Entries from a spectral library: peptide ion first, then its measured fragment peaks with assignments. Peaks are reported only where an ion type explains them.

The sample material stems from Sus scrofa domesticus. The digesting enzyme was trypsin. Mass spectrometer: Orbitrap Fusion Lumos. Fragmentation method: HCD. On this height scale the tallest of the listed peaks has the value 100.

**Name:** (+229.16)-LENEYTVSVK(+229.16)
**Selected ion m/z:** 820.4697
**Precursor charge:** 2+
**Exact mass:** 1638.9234
Ion m/z | Int. | Ion
---: | ---: | ---:
136.076 | 7 | Imm-Y
230.170 | 100 | whole tag
315.259 | 12 | a1
343.254 | 16 | b1
376.276 | 26 | y1
444.303 | 16 | a2
472.297 | 13 | b2
475.344 | 6 | y2
558.344 | 3 | a3
562.376 | 14 | y3
586.340 | 10 | b3
661.443 | 4 | y4
687.387 | 11 | a4
715.382 | 14 | b4
762.492 | 4 | y5
850.449 | 3 | a5
878.445 | 11 | b5
951.497 | 3 | a6
952.501 | 3 | a6 M+1
961.483 | 4 | b6-H2O
979.495 | 7 | b6
980.496 | 9 | b6 M+1
1078.564 | 2 | b7
Chance of being right: 99%

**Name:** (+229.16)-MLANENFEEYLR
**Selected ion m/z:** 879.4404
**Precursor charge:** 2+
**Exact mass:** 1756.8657
Ion m/z | Int. | Ion
---: | ---: | ---:
120.081 | 17 | Imm-F
136.076 | 18 | Imm-Y
158.092 | 10 | y1-NH3
175.119 | 45 | y1
226.082 | 5 | internal-NE-H2O
230.170 | 100 | whole tag
234.123 | 5 | internal-NF-CO
244.092 | 10 | internal-NE
259.092 | 6 | internal-EE
262.118 | 6 | internal-NF
271.176 | 9 | y2-NH3
277.118 | 8 | internal-FE
288.203 | 11 | y2
333.216 | 28 | a1
358.136 | 4 | internal-NEN
361.211 | 47 | b1
391.161 | 5 | internal-ENF
406.161 | 5 | internal-FEE
434.240 | 6 | y3-NH3
446.300 | 8 | a2
451.266 | 21 | y3
474.295 | 33 | b2
517.337 | 4 | a3
520.204 | 4 | internal-ENFE
545.332 | 23 | b3
580.309 | 19 | y4
659.375 | 24 | b4
709.351 | 4 | y5
760.422 | 9 | a5
788.417 | 25 | b5
856.419 | 5 | y6
874.465 | 5 | a6
902.459 | 31 | b6
953.435 | 8 | y7-NH3
970.462 | 14 | y7
1021.532 | 6 | a7
1049.527 | 6 | b7
1099.503 | 4 | y8
1178.570 | 7 | b8
1196.519 | 5 | y9-NH3
1213.545 | 6 | y9
1284.583 | 11 | y10
1307.611 | 5 | b9
1397.667 | 9 | y11
Chance of being right: 99%